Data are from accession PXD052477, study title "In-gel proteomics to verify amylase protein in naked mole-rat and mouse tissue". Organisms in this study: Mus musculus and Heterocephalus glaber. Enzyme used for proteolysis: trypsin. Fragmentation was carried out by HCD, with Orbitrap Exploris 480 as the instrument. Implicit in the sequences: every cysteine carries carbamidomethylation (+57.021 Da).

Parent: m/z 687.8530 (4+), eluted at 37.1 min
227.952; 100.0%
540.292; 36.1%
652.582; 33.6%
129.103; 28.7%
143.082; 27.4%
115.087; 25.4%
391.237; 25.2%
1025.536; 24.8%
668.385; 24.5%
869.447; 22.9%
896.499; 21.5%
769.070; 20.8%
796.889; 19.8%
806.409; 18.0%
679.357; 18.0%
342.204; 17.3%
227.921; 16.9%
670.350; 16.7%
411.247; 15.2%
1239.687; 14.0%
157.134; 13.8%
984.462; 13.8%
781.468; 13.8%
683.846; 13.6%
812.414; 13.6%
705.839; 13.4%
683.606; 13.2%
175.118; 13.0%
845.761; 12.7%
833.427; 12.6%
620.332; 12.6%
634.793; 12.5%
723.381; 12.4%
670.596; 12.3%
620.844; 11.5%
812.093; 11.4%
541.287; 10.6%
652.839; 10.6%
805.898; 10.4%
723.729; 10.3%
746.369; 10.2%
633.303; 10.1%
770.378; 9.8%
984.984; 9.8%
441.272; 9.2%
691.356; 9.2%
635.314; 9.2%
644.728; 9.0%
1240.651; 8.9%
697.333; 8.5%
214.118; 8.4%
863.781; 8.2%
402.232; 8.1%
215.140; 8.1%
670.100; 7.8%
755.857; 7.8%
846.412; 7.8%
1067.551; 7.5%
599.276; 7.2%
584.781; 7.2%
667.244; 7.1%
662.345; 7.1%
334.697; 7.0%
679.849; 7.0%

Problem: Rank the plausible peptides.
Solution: AAATEHSQRELDTVTLEDIKEHVR
Chance of being right: 99%
Other contenders: -

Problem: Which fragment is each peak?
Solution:
540.292 y_4
143.082 b_2
115.087 a_2
391.237 y_6++
1025.536 y_8
668.385 y_5
869.447 y_22+++
896.499 y_7
769.070 y_19+++
796.889 b_15-H2O++
670.350 y_23++++ 13C
411.247 y_3
1239.687 y_10
984.462 b_18++
781.468 y_6
705.839 b_13++
683.606 parent-NH3++++
175.118 y_1
845.761 y_21+++
620.332 y_10++
723.381 y_18+++
670.596 y_23++++ 13C2
812.093 y_20+++
805.898 b_15++
746.369 b_14-H2O++
697.333 b_13-NH3++
214.118 b_3
215.140 internal TL
670.100 y_23++++
334.697 y_5++